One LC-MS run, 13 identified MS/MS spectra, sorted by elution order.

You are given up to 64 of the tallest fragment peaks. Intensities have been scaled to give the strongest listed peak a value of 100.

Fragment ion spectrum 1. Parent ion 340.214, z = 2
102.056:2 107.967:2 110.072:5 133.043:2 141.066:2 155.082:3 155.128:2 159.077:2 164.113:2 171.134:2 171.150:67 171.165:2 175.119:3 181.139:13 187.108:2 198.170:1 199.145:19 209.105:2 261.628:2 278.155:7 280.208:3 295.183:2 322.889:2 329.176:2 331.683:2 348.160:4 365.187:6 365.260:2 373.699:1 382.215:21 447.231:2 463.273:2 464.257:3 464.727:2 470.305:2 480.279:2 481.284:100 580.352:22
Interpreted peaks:
y5: 481.284
a2: 171.150
y6: 580.352
y4: 382.215
b2: 199.145
y1: 181.139
y3-NH3: 278.155
y4-NH3: 365.187
y5-NH3: 464.257
y1-NH3: 164.113
y3: 295.183
internal-VS: 187.108
y5-H2O: 463.273
Best candidate: VVVSGGR[Label:13C(6)]
Estimated probability: 99%
Organism: Homo sapiens
Precursor neutral mass: 678.413 Da
Order not shown by the fragments: none

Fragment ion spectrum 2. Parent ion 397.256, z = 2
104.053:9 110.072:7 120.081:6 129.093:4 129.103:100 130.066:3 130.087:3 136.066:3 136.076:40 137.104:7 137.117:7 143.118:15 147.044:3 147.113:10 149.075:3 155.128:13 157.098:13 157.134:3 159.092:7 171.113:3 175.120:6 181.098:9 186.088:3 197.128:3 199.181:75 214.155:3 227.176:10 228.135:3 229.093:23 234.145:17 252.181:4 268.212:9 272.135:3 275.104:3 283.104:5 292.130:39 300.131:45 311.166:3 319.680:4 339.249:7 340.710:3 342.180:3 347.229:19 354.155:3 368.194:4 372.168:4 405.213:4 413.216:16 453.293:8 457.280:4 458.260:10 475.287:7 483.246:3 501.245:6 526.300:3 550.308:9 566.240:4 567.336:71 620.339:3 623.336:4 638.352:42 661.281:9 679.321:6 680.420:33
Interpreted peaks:
a2: 199.181
y5: 567.336
internal-NNA: 300.131
y6: 680.420
internal-INNA: 413.216
y1: 155.128
b2: 227.176
y5-NH3: 550.308
y2: 268.212
y4: 453.293
y3: 339.249
y1-H2O: 137.117
b5: 526.300
internal-INN: 342.180
y6++: 340.710
Best candidate: LINNAIK[Label:13C(6)15N(2)]
Estimated probability: 95%
Precursor neutral mass: 792.497 Da
Order not shown by the fragments: none

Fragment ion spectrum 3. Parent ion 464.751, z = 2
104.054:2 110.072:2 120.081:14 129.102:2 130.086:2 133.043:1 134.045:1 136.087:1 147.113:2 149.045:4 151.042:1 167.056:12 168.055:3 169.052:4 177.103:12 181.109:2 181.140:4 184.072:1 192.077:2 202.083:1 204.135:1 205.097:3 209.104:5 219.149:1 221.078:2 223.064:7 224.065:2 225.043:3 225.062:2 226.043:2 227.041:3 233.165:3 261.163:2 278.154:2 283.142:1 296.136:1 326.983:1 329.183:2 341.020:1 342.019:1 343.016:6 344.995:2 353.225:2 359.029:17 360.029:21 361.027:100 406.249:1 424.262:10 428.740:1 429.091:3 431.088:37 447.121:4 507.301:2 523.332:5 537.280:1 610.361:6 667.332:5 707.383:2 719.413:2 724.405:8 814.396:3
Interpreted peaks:
imm. F: 120.081
a2: 177.103
y4: 424.262
y7: 724.405
y6: 610.361
y5: 523.332
y1: 181.140
b2: 205.097
y7-NH3: 707.383
y3: 353.225
y4-H2O: 406.249
Best candidate: GFNSVATAR[Label:13C(6)]
Estimated probability: 90%
Organism: Homo sapiens
Precursor neutral mass: 927.487 Da
Order not shown by the fragments: G1-F2, T7-A8

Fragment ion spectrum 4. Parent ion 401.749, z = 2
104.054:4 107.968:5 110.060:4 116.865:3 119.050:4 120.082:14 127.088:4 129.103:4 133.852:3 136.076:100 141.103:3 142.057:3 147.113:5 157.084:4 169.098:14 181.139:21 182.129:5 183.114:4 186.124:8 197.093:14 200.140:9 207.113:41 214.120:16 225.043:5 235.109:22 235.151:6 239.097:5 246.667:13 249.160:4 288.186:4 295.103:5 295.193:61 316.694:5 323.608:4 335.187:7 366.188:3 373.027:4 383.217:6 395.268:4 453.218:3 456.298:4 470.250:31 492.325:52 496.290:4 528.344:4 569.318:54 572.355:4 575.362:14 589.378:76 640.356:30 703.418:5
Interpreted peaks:
y5: 589.378
y5++: 295.193
y4: 492.325
y1: 181.139
b2: 214.120
b2-NH3: 197.093
y4++: 246.667
a2: 186.124
y6: 703.418
y5-NH3: 572.355
y3: 395.268
Best candidate: VNPPTLR[Label:13C(6)]
Estimated probability: 99%
Organism: Homo sapiens
Precursor neutral mass: 801.483 Da
Order not shown by the fragments: T5-L6

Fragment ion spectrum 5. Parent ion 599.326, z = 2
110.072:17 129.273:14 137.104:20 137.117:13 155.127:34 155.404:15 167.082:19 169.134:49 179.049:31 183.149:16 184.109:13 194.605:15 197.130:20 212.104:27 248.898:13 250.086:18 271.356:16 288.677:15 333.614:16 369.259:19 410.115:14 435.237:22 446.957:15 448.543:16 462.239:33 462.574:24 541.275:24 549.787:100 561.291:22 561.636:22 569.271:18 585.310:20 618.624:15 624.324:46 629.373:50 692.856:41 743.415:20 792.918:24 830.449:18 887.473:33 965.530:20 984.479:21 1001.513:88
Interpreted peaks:
y10++: 549.787
y9: 1001.513
y5: 629.373
a2: 169.134
y1: 155.127
y8: 887.473
internal-PN: 212.104
y10-NH3++: 541.275
y8-H2O++: 435.237
y9-NH3: 984.479
y6: 743.415
b2: 197.130
y3: 369.259
b6: 569.271
y7: 830.449
internal-PN-CO: 184.109
y1-H2O: 137.117
Best candidate: VPNGSNPYTLK[Label:13C(6)15N(2)]
Estimated probability: 90%
Organism: Homo sapiens
Precursor neutral mass: 1196.637 Da
Order not shown by the fragments: P7-Y8, T9-L10

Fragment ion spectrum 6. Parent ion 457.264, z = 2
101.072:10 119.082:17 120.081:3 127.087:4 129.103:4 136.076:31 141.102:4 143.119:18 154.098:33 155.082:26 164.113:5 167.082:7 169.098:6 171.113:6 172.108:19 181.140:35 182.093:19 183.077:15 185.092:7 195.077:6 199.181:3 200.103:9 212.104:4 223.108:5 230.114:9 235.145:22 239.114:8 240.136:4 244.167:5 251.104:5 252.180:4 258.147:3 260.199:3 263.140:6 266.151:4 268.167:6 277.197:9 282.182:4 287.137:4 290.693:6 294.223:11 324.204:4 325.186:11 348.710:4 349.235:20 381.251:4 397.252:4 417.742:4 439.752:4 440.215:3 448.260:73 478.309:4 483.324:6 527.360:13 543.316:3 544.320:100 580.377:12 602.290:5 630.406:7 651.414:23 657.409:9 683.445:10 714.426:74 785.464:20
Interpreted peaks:
y4: 544.320
y6: 714.426
precursor-H2O++: 448.260
y1: 181.140
imm. Y: 136.076
y7: 785.464
b2-H2O: 182.093
a2: 172.108
internal-GL-CO: 143.119
b2-NH3: 183.077
y2: 294.223
a1: 101.072
b2: 200.103
y5: 657.409
y2-NH3: 277.197
b3-H2O: 239.114
internal-GL: 171.113
y1-NH3: 164.113
internal-SY: 251.104
b6-H2O: 602.290
internal-SY-CO: 223.108
y6-H2O++: 348.710
internal-GLS-H2O: 240.136
internal-GLS: 258.147
b5-NH3: 440.215
Best candidate: QAGLSYIR[Label:13C(6)]
Estimated probability: 99%
Precursor neutral mass: 912.513 Da
Order not shown by the fragments: S5-Y6

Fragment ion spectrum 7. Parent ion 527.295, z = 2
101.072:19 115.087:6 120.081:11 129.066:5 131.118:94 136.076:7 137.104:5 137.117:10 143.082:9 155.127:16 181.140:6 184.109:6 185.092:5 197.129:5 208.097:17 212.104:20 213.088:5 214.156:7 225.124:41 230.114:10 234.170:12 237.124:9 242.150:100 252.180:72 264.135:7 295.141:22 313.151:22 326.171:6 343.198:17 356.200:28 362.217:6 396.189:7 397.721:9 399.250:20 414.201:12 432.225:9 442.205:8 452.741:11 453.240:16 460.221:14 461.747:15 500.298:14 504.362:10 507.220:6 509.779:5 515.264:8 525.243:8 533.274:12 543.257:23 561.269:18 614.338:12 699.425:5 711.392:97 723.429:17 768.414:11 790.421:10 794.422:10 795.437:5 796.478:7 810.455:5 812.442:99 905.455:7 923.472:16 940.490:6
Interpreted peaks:
b2: 242.150
y7: 812.442
y6: 711.392
y2: 252.180
b2-NH3: 225.124
y6++: 356.200
internal-TPN-H2O: 295.141
internal-TPN: 313.151
internal-PN: 212.104
y3: 399.250
imm. Q: 101.072
b3: 343.198
y8-NH3: 923.472
y1: 155.127
y8-H2O++: 461.747
internal-PNTF: 460.221
y4: 500.298
y5: 614.338
internal-TPNT: 414.201
y2-H2O: 234.170
imm. F: 120.081
y1-H2O: 137.117
internal-QT: 230.114
y7-H2O++: 397.721
a2: 214.156
b3-NH3: 326.171
internal-PN-CO: 184.109
Best candidate: LQTPNTFPK[Label:13C(6)15N(2)]
Estimated probability: 99%
Organism: Homo sapiens
Precursor neutral mass: 1052.575 Da
Order not shown by the fragments: L1-Q2

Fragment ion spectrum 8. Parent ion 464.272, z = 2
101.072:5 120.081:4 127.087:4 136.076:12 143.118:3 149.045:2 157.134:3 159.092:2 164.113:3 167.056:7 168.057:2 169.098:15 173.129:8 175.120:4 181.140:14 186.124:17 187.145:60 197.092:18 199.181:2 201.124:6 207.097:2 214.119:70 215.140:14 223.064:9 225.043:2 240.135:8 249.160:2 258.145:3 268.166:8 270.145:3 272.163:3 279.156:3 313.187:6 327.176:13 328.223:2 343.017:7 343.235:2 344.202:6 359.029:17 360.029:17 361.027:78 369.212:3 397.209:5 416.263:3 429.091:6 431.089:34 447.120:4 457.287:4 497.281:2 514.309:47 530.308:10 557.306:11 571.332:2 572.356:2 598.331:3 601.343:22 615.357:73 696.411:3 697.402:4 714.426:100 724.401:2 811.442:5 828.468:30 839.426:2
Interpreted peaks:
y6: 714.426
y5: 615.357
b2: 214.119
y4: 514.309
y7: 828.468
b2-NH3: 197.092
a2: 186.124
y1: 181.140
y2-NH3: 327.176
imm. Y: 136.076
internal-VT-CO: 173.129
internal-VTG-H2O: 240.135
y2: 344.202
internal-VT: 201.124
b3: 313.187
y7-NH3: 811.442
b4-NH3: 397.209
y3: 457.287
y6-NH3: 697.402
y1-NH3: 164.113
internal-VTG: 258.145
internal-TGI: 272.163
y6-H2O: 696.411
y5-NH3: 598.331
y4-NH3: 497.281
Best candidate: VNVTGIYR[Label:13C(6)]
Estimated probability: 99%
Organism: Homo sapiens
Precursor neutral mass: 926.529 Da
Order not shown by the fragments: none

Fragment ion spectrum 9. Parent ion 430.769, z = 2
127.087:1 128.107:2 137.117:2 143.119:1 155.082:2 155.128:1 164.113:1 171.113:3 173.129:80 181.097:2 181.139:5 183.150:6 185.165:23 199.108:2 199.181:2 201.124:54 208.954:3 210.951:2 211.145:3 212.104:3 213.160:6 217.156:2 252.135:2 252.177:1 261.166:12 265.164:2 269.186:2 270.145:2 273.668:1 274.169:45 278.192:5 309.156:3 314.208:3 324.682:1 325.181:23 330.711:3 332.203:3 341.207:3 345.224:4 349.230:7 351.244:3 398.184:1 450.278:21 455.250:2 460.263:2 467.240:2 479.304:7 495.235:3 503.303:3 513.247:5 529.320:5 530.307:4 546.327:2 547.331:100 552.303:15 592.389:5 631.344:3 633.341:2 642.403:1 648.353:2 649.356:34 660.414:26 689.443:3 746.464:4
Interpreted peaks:
y5: 547.331
a2: 173.129
b2: 201.124
y5++: 274.169
y6: 660.414
y4: 450.278
y2-NH3: 261.166
y3: 349.230
internal-LP-CO: 183.150
y5-H2O: 529.320
y1: 181.139
y2: 278.192
y5-NH3: 530.307
internal-PT-CO: 171.113
internal-LP: 211.145
y6++: 330.711
y3-NH3: 332.203
b3: 314.208
internal-PT: 199.108
internal-PTA: 270.145
internal-PTA-H2O: 252.135
y5-H2O++: 265.164
internal-PT-H2O: 181.097
y1-NH3: 164.113
y6-H2O: 642.403
Best candidate: SILPTAPR[Label:13C(6)]
Estimated probability: 99%
Organism: Homo sapiens
Precursor neutral mass: 859.523 Da
Order not shown by the fragments: S1-I2

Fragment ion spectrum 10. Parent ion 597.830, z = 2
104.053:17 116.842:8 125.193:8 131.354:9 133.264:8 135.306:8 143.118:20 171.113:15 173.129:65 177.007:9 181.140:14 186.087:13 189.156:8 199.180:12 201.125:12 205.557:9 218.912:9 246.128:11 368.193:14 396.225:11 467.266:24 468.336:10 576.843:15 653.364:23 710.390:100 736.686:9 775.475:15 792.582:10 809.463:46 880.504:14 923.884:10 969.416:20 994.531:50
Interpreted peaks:
y8: 710.390
a2: 173.129
y12: 994.531
y9: 809.463
y5: 467.266
y7: 653.364
internal-LG-CO: 143.118
internal-LG: 171.113
y10: 880.504
y1: 181.140
b5-H2O: 368.193
internal-GGA: 186.087
b2: 201.125
y4: 396.225
Best candidate: SLGGAVGSVASGAR[Label:13C(6)]
Estimated probability: 99%
Organism: Homo sapiens
Precursor neutral mass: 1193.645 Da
Order not shown by the fragments: S1-L2, S8-V9, S11-A13

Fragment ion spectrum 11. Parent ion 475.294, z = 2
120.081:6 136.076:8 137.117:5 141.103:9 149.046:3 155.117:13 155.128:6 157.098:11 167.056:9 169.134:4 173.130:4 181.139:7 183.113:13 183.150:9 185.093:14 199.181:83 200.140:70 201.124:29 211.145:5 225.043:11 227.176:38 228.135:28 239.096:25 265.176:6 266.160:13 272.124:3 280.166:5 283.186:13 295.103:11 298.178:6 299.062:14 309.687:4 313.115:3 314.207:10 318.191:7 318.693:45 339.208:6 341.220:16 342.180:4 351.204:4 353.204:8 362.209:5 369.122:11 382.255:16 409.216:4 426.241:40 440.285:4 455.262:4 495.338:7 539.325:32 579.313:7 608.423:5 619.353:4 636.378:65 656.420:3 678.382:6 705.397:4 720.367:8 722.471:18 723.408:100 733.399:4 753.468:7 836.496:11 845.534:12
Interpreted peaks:
y7: 723.408
a2: 199.181
y6: 636.378
y6++: 318.693
y4: 426.241
b2: 227.176
y5: 539.325
internal-LS: 201.124
internal-SP: 185.093
internal-LS-H2O: 183.113
y8: 836.496
internal-SP-CO: 157.098
b3: 314.207
internal-PL-CO: 183.150
y7-H2O++: 353.204
y1: 181.139
internal-LSP: 298.178
y3: 339.208
internal-LSP-H2O: 280.166
internal-PL: 211.145
y7++: 362.209
y6-H2O++: 309.687
y4-NH3: 409.216
internal-LS-CO: 173.130
y6-NH3: 619.353
y7-H2O: 705.397
Best candidate: LLSPLSSAR[Label:13C(6)]
Estimated probability: 99%
Organism: Homo sapiens
Precursor neutral mass: 948.573 Da
Order not shown by the fragments: S7-A8

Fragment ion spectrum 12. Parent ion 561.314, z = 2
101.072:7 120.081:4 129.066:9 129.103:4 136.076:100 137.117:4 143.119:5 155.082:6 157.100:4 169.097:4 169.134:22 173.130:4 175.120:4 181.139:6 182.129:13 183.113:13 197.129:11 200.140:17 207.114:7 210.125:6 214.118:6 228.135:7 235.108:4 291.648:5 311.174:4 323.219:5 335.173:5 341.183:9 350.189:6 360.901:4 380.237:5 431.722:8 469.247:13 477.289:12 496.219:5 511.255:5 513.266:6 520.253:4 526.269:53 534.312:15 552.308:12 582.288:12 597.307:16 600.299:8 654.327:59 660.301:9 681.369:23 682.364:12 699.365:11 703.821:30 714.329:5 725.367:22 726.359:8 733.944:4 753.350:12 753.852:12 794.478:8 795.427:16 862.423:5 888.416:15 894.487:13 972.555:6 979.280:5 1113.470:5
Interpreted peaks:
y7: 681.369
b7-NH3: 725.367
a2: 200.140
y8: 795.427
y6: 534.312
y9: 894.487
precursor-H2O++: 552.308
y5: 477.289
a1: 101.072
b2: 228.135
b2-H2O: 210.125
y3: 323.219
y4: 380.237
imm. F: 120.081
y1-H2O: 137.117
Best candidate: QVVNFGPGPAK[Label:13C(6)15N(2)]
Estimated probability: 99%
Organism: Homo sapiens
Precursor neutral mass: 1120.613 Da
Order not shown by the fragments: Q1-V2, P9-K11

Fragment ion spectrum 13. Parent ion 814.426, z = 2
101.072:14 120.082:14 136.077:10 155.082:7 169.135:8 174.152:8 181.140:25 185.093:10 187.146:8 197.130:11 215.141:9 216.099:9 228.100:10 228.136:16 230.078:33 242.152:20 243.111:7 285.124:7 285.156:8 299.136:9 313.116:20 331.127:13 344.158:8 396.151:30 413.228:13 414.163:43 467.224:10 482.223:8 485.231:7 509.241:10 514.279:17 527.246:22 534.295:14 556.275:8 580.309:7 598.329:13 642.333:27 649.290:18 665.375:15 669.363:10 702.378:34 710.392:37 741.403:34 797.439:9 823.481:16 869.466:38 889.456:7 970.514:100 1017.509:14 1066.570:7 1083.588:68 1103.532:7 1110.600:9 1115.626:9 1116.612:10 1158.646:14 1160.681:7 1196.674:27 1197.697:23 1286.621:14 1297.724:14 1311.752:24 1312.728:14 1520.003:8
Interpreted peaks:
y8: 970.514
y9: 1083.588
b4-H2O: 414.163
y7: 869.466
y6: 741.403
b2: 230.078
y10: 1196.674
y5: 642.333
y1: 181.140
b5-H2O: 527.246
b3-H2O: 313.116
y4: 514.279
internal-QV: 228.136
imm. Q: 101.072
y11: 1297.724
y3: 413.228
b3: 331.127
internal-TL-H2O: 197.130
internal-TL: 215.141
internal-NT: 216.099
internal-TL-CO: 187.146
y9-NH3: 1066.570
Best candidate: DNTTLLTQVQTTMR[Label:13C(6)]
Estimated probability: 99%
Organism: Homo sapiens
Precursor neutral mass: 1626.837 Da
Order not shown by the fragments: D1-N2, T12-M13

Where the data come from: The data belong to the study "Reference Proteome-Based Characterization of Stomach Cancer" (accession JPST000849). The sample was taken from Homo sapiens. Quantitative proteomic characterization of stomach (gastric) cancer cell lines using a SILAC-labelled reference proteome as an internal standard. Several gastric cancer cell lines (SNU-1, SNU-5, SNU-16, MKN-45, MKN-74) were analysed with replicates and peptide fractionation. The sample: strain: MKN-74; material: cells; health: stomach cancer; fraction: fraction 7. The peptides result from digestion with trypsin. Fragment spectra were generated by HCD and measured on Q Exactive.